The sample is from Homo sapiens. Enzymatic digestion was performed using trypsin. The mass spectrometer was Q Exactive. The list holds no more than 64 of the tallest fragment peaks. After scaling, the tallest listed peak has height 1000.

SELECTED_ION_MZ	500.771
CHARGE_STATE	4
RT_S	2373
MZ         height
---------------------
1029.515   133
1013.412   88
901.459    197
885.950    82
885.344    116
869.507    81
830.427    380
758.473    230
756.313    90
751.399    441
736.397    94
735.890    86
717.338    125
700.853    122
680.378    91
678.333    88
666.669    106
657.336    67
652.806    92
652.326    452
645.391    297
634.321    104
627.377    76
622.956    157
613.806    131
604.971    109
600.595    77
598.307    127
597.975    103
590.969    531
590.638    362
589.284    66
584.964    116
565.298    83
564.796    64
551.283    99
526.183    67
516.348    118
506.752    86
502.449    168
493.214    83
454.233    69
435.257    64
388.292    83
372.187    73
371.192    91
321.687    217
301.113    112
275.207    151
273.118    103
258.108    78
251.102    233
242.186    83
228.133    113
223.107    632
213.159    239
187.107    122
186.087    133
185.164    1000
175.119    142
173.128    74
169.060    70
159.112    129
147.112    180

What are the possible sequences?
1) LVQGDQDKTEQLEQLKK 99%

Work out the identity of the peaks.
185.164 → a2
830.427 → y14 2+
645.391 → y5
213.159 → b2
758.473 → y6
147.112 → y1
275.207 → y2
516.348 → y4
301.113 → int(QGD)
736.397 → y12-NH3 2+ 13C
680.378 → y11 2+
371.192 → int(EQL)
735.890 → y12-NH3 2+
388.292 → y3
885.950 → y15-NH3 2+
869.507 → y7-NH3
627.377 → y5-H2O
372.187 → int(QDK)
435.257 → y7-NH3 2+

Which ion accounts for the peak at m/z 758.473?
m/z 758.473, ion y6, the last 6 residues (LEQLKK), charge 1+.

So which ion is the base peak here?
m/z 185.164 is identified as a2, representing the first 2 residues (LV), charge 1+, minus CO.